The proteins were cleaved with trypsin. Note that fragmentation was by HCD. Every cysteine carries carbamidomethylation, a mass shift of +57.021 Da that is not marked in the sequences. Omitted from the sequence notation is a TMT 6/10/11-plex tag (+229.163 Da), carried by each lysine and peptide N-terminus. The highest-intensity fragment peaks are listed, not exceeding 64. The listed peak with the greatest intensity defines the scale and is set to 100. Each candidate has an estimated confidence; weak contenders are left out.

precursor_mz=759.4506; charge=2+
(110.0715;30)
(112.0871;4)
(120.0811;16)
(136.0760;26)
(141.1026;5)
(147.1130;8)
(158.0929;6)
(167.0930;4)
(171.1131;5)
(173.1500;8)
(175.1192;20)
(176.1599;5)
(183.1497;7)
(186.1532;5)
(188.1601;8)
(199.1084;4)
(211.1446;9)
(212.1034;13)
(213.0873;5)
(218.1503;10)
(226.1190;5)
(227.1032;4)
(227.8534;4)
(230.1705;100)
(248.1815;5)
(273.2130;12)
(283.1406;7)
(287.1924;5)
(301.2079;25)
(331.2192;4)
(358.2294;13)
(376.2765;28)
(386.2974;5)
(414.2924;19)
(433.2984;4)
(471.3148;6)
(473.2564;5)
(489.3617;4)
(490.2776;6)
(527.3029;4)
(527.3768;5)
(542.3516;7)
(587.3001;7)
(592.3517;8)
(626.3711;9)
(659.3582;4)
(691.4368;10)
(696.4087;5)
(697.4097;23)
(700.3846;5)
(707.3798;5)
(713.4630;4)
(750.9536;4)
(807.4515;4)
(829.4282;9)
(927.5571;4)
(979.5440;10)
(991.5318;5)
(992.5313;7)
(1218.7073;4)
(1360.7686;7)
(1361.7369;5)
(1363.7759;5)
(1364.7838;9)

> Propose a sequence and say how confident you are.
ALIGQVDSEK
Probability correct: 99%

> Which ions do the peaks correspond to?
cleaved tag 230.1705; a1 273.2130; b1 301.2079; y1 376.2765; a2 386.2974; b2 414.2924; b3 527.3768; y3 592.3517; y4 707.3798; y7 991.5318

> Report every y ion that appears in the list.
y1, y3, y4 and y7.

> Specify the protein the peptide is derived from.
TIM2 protein (timeout, Q9NAX2), residues 1018 to 1027.

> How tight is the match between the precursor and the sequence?
The error is 0.0 ppm, given a calculated m/z of 759.4506.

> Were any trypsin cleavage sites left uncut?
No missed cleavages.